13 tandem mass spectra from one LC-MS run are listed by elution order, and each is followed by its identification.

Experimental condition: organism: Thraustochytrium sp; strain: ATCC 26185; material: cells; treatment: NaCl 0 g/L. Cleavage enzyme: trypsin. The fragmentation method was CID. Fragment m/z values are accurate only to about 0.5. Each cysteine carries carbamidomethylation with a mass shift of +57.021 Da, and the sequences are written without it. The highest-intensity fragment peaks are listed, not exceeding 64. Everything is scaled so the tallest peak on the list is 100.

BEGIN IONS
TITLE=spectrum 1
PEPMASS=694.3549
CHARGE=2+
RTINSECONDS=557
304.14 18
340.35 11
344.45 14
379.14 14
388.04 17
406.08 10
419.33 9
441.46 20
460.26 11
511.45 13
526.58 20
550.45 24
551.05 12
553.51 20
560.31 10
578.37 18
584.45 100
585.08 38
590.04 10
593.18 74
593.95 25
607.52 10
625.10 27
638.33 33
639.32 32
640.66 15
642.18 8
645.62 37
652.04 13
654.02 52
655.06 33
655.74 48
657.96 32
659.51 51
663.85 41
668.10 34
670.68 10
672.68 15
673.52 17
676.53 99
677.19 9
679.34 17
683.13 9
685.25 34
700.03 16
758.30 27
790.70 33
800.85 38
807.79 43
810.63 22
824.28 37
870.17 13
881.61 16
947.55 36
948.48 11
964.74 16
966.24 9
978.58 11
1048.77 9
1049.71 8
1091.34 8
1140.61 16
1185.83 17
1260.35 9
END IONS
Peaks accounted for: {"y4": 406.08, "y8": 810.63, "y9": 947.55, "y10": 1048.77, "y11": 1185.83, "y11++": 593.18, "b4": 441.46, "b5": 578.37, "b11": 1140.61, "y5-NH3": 460.26, "y7-H2O": 679.34, "b5-H2O": 560.31, "b3 or y7-H2O++": 340.35, "prec-H2O++": 685.25, "y9 isotope": 948.48}
Top hit: TTHTHLGYASATK (99%)
Precursor neutral mass: 1386.695 Da

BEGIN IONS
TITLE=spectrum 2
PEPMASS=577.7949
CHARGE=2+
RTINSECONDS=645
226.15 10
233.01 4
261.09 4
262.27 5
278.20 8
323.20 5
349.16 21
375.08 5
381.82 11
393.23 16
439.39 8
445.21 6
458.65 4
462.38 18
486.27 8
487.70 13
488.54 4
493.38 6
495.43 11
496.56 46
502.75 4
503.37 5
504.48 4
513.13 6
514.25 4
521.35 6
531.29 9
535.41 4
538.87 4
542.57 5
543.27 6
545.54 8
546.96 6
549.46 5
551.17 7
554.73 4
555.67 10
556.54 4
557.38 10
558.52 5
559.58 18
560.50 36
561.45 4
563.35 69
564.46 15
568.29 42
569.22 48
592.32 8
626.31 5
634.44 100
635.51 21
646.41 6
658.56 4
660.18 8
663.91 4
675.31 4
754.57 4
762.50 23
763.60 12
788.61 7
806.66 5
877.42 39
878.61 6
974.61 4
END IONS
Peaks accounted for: {"y2": 262.27, "y3": 349.16, "y4": 462.38, "y5": 563.35, "y6": 634.44, "y7": 762.50, "y7++": 381.82, "y8": 877.42, "y8++": 439.39, "y9++": 496.56, "b2": 278.20, "b3": 393.23, "b4": 521.35, "b5": 592.32, "y4-NH3": 445.21, "y9-NH3": 974.61, "b2-NH3": 261.09, "b3-H2O": 375.08, "b4-H2O": 503.37, "b6-H2O": 675.31, "a4": 493.38, "prec-H2O++": 569.22, "y5 isotope": 564.46, "y6 isotope": 635.51, "y7 isotope": 763.60, "y8 isotope": 878.61}
Top hit: YNDKATLSSR (99%)
Precursor neutral mass: 1153.575 Da

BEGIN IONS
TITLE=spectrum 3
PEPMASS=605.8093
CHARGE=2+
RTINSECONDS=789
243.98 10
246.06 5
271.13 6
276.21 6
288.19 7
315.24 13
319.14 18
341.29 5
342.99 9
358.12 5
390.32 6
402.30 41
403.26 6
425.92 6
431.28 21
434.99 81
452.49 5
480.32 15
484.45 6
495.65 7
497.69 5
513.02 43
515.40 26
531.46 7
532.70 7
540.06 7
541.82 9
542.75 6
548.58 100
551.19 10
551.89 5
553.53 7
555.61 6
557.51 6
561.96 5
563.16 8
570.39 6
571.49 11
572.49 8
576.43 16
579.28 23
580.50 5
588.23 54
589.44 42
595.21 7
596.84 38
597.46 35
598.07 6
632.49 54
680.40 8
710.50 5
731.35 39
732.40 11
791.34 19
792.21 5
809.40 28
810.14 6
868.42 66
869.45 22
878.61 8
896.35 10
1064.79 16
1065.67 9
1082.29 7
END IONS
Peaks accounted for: {"y3": 315.24, "y4": 402.30, "y5": 531.46, "y6": 632.49, "y7": 731.35, "y8": 868.42, "y8++": 434.99, "y9++": 484.45, "y10++": 513.02, "y11++": 548.58, "b3": 243.98, "b4": 342.99, "b5": 480.32, "b6": 579.28, "b7": 680.40, "b8": 809.40, "b9": 896.35, "b8-H2O": 791.34, "prec-H2O++": 596.84, "y4 isotope": 403.26, "y7 isotope": 732.40, "b8-H2O isotope": 792.21, "y8 isotope": 869.45}
Top hit: DAGVHVTESPAK (99%)
Precursor neutral mass: 1209.604 Da

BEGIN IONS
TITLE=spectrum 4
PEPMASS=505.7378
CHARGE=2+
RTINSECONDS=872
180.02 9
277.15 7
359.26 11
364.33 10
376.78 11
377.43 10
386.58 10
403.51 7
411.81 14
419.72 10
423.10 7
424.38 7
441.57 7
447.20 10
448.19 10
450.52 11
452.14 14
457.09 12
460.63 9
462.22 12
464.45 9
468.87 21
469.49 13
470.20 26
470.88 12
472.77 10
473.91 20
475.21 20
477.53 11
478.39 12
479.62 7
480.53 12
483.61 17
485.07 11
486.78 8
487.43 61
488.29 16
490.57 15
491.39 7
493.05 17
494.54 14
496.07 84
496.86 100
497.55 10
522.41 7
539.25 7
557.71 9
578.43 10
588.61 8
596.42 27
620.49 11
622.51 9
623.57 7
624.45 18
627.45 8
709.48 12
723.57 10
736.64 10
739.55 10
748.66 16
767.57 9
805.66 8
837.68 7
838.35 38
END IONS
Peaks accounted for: {"y3": 364.33, "y5": 624.45, "y7": 838.35, "y7++": 419.72, "prec-H2O++": 496.86}
Top hit: ATDVM(ox)LCGK (99%)
Precursor neutral mass: 1009.461 Da

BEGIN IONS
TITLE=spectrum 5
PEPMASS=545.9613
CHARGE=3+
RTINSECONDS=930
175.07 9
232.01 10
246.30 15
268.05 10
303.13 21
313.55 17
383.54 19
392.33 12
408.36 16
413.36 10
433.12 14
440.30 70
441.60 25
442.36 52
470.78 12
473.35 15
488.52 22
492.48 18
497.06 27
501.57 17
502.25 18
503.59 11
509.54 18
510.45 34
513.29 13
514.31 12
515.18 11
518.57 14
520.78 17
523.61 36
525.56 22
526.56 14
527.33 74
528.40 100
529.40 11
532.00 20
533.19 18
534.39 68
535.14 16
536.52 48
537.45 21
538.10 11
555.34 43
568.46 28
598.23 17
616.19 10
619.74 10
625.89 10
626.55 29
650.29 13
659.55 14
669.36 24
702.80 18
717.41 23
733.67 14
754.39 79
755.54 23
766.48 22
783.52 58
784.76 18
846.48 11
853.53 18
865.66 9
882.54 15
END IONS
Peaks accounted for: {"y1": 175.07, "y2": 232.01, "y3": 303.13, "y4": 440.30, "y5": 568.46, "y6": 669.36, "y7": 783.52, "y7++": 392.33, "y8": 882.54, "b5": 555.34, "b6": 626.55, "b7": 754.39, "b8": 853.53, "b10++": 535.14, "b7 isotope": 755.54}
Top hit: RVADIAQVNTQHAGR (99%)
Precursor neutral mass: 1634.862 Da

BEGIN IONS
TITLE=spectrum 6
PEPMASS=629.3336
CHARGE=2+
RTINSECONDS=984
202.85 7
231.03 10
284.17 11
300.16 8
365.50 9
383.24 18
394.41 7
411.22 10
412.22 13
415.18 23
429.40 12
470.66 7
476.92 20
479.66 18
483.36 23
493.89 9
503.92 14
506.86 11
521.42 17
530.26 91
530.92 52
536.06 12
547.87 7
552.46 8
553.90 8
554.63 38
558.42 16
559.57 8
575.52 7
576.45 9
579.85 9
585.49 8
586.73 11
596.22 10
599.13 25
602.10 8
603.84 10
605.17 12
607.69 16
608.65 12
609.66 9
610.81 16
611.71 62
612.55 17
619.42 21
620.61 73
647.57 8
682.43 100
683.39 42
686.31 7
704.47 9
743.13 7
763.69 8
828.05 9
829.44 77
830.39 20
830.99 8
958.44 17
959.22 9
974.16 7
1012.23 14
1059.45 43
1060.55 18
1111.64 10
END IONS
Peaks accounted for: {"y2": 284.17, "y3": 412.22, "y4": 483.36, "y5": 554.63, "y7": 682.43, "y8": 829.44, "y8++": 415.18, "y9": 958.44, "y10": 1059.45, "y10++": 530.26, "y11++": 579.85, "b3": 300.16, "b4": 429.40, "b5": 576.45, "b7": 704.47, "b11": 1111.64, "y3-H2O": 394.41, "b4-H2O": 411.22, "b5-H2O": 558.42, "b7-H2O": 686.31, "prec-H2O++": 620.61, "b5-H2O isotope": 559.57, "y7 isotope": 683.39, "y8 isotope": 830.39, "y10 isotope": 1060.55}
Top hit: VVTEFGAAAQHK (99%)
Precursor neutral mass: 1256.653 Da

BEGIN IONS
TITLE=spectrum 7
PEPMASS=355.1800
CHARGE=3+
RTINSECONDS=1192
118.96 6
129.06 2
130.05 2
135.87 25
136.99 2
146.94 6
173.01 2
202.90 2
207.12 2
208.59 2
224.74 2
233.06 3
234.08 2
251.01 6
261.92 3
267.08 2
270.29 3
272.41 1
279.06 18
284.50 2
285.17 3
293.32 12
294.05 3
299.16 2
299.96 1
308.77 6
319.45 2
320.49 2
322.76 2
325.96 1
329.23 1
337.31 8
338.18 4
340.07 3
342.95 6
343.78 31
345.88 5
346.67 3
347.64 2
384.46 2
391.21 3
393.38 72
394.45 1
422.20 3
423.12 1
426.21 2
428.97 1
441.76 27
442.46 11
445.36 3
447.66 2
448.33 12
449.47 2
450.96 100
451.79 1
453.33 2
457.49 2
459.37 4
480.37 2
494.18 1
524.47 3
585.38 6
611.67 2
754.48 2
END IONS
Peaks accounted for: {"y1": 146.94, "y2": 294.05, "y3": 391.21, "y4": 448.33, "y4++": 224.74, "y5": 585.38, "y5++": 293.32, "y6++": 342.95, "y7++": 393.38, "y8++": 450.96, "b2": 279.06, "b5++": 308.77, "b6++": 337.31, "b8++": 459.37, "y8-H2O++": 441.76, "a2": 251.01, "Imm-Y": 135.87, "y4 isotope": 449.47}
Top hit: YDTVHGPFK (99%)
Precursor neutral mass: 1062.518 Da

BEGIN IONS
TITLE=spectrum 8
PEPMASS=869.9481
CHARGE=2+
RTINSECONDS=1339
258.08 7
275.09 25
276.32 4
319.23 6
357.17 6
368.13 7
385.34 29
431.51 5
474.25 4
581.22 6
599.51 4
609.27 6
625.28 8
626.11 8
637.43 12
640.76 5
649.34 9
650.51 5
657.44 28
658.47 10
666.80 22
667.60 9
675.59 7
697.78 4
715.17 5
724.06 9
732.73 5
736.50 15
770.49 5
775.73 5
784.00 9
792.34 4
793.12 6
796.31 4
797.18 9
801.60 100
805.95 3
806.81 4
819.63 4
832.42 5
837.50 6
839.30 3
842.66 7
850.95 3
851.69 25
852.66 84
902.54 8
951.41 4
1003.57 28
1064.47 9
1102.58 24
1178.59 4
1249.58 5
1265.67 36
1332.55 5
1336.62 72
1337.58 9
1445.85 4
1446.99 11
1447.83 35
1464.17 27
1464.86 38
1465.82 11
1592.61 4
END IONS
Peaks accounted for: {"y6": 675.59, "y8": 902.54, "y9": 1003.57, "y10": 1102.58, "y11": 1265.67, "y12": 1336.62, "y13": 1464.86, "y14++": 801.60, "b2": 275.09, "b4": 474.25, "b5": 637.43, "b6": 736.50, "b7": 837.50, "b8": 951.41, "b9": 1064.47, "b10": 1178.59, "b11": 1249.58, "b14": 1592.61, "b14++": 797.18, "y6-H2O": 657.44, "y7-H2O": 770.49, "y13-NH3": 1447.83, "b3-H2O": 385.34, "b12-H2O": 1332.55, "b13-H2O": 1445.85, "a5": 609.27, "y13-H2O++ or b13-NH3++": 724.06, "y6-H2O isotope": 658.47, "y12 isotope": 1337.58, "y13 isotope": 1465.82}
Top hit: HHQAYVTNLNATLEK (99%)
Precursor neutral mass: 1737.882 Da

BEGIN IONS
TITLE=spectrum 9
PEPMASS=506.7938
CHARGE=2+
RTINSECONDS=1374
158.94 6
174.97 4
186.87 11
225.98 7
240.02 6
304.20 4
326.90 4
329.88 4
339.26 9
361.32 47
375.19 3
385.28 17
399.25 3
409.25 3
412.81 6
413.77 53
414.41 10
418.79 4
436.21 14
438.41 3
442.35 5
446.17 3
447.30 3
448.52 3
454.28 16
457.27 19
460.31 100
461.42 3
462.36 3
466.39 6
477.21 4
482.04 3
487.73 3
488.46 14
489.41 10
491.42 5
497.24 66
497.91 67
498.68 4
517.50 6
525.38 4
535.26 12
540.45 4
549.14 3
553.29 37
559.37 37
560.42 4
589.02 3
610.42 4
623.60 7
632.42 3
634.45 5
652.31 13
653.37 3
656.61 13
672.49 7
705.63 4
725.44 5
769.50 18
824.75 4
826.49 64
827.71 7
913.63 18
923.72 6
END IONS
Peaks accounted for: {"y2": 304.20, "y3": 361.32, "y4": 460.31, "y5": 559.37, "y6": 672.49, "y7": 769.50, "y7++": 385.28, "y8": 826.49, "y8++": 413.77, "y9": 913.63, "y9++": 457.27, "b2": 186.87, "b5": 454.28, "b6": 553.29, "b7": 652.31, "y4-H2O": 442.35, "b5-H2O": 436.21, "b6-H2O": 535.26, "b7-H2O": 634.45, "prec-H2O++": 497.91, "y4 isotope": 461.42, "y5 isotope": 560.42, "b7 isotope": 653.37}
Top hit: VSGPLVVGER (99%)
Precursor neutral mass: 1011.573 Da

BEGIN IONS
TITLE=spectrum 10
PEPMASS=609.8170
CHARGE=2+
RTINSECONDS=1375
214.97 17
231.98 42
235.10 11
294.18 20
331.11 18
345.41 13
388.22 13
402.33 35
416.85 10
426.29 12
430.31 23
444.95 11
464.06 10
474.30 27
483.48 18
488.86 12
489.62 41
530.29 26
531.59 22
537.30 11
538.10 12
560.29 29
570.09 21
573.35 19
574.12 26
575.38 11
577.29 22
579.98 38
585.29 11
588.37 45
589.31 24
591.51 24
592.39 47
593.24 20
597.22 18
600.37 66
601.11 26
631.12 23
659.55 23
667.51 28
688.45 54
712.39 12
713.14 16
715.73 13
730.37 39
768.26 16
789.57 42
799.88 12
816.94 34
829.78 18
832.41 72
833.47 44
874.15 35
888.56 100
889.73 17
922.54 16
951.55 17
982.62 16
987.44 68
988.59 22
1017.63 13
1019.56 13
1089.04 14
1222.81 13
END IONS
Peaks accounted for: {"y4": 402.33, "y6": 560.29, "y8": 688.45, "y9": 789.57, "y10": 888.56, "y10++": 444.95, "b3": 331.11, "b4": 430.31, "b6": 588.37, "b8": 730.37, "b10": 874.15, "b8-H2O": 712.39, "b2 or y2": 231.98, "y11 or b11": 987.44, "prec-H2O++": 600.37, "y10 isotope": 889.73}
Top hit: ACVVTGAASGIGR (99%)
Precursor neutral mass: 1217.619 Da

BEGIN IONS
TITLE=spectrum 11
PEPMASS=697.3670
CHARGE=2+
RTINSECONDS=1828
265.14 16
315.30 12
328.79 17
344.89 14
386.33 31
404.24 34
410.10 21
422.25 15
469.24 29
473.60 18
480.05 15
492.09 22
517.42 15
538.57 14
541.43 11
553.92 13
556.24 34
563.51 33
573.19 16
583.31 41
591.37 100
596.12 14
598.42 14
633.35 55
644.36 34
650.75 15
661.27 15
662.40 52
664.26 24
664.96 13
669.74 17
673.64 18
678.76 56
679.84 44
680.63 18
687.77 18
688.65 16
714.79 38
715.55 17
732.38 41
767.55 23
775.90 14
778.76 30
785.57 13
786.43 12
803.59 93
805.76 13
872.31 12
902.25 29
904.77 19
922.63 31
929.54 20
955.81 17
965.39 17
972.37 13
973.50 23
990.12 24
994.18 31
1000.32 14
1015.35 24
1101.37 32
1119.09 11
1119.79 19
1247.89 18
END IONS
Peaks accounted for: {"y3": 404.24, "y4": 517.42, "y6": 732.38, "y7": 803.59, "y8": 902.25, "y9": 1015.35, "b4": 492.09, "b5": 591.37, "b6": 662.40, "b5-H2O": 573.19, "b6-H2O": 644.36, "b9-NH3": 973.50}
Top hit: YSQLVANTLEQK (99%)
Precursor neutral mass: 1392.719 Da

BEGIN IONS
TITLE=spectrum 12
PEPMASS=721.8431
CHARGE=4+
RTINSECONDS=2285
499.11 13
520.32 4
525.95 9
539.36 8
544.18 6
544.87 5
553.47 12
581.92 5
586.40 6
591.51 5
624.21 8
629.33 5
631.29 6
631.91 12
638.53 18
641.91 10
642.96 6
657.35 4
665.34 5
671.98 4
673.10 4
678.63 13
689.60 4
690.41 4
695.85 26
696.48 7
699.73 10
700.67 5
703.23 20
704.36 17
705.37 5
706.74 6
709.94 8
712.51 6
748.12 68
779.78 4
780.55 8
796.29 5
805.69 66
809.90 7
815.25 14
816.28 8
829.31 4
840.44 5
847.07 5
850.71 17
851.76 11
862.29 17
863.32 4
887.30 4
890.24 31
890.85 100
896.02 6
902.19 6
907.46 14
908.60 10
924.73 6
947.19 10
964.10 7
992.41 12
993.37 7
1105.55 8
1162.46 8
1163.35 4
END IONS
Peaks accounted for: {"y5": 665.34, "y8++": 525.95, "y10++": 641.91, "y12++": 748.12, "y12+++": 499.11, "y13++": 805.69, "y14++": 862.29, "y15++": 890.85, "y16++": 947.19, "y16+++": 631.91, "b5": 586.40, "b7": 829.31, "b8": 992.41, "b9": 1105.55, "b9++": 553.47, "b10": 1162.46, "b11++": 638.53, "b12++": 695.85, "b8 isotope": 993.37, "b10 isotope": 1163.35}
Top hit: LSQEQKDYLGIDPDTMPCKPETYR (99%)
Precursor neutral mass: 2883.343 Da

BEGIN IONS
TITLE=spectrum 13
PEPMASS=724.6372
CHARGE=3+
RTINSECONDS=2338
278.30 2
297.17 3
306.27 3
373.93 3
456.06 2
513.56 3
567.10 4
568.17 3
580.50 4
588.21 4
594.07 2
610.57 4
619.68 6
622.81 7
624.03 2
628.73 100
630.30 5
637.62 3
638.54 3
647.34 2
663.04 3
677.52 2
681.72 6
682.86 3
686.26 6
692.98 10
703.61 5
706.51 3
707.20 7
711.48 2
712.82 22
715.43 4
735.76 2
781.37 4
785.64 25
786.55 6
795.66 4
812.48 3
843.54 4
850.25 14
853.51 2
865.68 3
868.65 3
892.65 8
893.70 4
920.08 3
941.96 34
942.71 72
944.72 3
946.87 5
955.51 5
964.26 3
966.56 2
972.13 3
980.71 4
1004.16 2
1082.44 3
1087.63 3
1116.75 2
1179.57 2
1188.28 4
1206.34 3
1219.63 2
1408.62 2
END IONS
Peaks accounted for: {"y14++": 785.64, "y15++": 850.25, "y17+++": 628.73, "b6-H2O": 686.26, "y17++ or b17++": 941.96}
Top hit: ECPSETCAGGVFMATHFDR (90%)
Precursor neutral mass: 2170.890 Da